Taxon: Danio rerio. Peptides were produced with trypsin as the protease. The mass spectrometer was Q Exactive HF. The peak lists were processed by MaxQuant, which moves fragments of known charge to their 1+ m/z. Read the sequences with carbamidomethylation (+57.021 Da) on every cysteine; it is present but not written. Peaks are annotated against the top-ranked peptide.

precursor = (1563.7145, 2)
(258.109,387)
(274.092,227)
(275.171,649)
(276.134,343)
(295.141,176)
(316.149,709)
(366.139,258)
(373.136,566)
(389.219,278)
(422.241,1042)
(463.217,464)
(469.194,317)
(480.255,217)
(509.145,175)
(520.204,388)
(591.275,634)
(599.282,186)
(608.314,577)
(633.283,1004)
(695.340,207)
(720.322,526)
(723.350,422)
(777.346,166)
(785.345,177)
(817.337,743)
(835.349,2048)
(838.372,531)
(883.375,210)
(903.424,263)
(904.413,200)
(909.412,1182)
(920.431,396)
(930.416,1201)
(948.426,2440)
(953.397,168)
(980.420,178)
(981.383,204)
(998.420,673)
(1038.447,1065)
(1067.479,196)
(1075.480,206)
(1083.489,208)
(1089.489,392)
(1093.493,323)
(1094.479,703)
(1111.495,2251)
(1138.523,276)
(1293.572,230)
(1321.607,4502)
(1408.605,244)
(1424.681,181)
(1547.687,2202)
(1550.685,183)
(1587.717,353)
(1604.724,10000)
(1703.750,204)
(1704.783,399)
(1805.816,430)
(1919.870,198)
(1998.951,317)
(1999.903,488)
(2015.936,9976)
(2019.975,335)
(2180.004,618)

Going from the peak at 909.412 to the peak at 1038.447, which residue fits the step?
Gap of 129.035 observed, consistent with residue mass 129.043 for glutamate (E).

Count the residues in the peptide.
28 amino acid residues.

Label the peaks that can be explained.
[(275.171, "y3 +AGK"), (422.241, "y4 +F"), (608.314, "y5 +W"), (723.350, "y6 +D"), (838.372, "y7 +D"), (909.412, "y8 +A"), (1038.447, "y9 +E"), (1321.607, "y12 +PSV"), (1547.687, "y14 +PE"), (1604.724, "y15 +G"), (2015.936, "y19"), (316.149, "b3 +SDL"), (463.217, "b4 +F"), (591.275, "b5 +Q"), (720.322, "b6 +E"), (835.349, "b7 +D"), (948.426, "b8 +L"), (1111.495, "b9 +Y"), (1805.816, "b16"), (1587.717, "y15-NH3"), (817.337, "b7-H2O"), (930.416, "b8-H2O"), (1093.493, "b9-H2O"), (1094.479, "b9-NH3"), (920.431, "a8"), (258.109, "internal QE"), (276.134, "internal FQ"), (373.136, "internal QED"), (389.219, "internal LFQ"), (520.204, "internal FQED")]

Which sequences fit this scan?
{"SDLFQEDLYPNTVGPEPSVEADDWFAGK": "99%"}

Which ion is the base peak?
The ion y15 gives the peak at m/z 1604.724; it corresponds to the last 15 residues (GPEPSVEADDWFAGK), charge 1+.